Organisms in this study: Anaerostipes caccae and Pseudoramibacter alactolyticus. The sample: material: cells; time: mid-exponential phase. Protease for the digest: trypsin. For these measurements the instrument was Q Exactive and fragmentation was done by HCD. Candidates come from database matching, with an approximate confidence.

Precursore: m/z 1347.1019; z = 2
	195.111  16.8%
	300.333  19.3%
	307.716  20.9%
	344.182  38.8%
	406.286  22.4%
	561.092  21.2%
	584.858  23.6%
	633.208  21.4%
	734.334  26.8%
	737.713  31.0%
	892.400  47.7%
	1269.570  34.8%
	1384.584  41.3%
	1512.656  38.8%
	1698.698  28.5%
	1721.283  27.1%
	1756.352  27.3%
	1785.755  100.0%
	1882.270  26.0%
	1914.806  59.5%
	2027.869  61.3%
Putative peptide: VSFGQFLESWQDTFEGTSEDEVR (confidence 90%)
Mods: none
Calculated mass: 2692.1929 Da
Explained intensity: 60%
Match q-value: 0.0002
Protein: dUTP diphosphatase (dut, B0MH86)
Organism: Anaerostipes caccae
Precursor neutral mass: 2692.189 Da
Labelled peaks: [(734.334, "y(6)"), (892.400, "y(8)"), (1269.570, "y(11)"), (1384.584, "y(12)"), (1512.656, "y(13)"), (1698.698, "y(14)"), (1785.755, "y(15)"), (1914.806, "y(16)"), (2027.869, "y(17)")]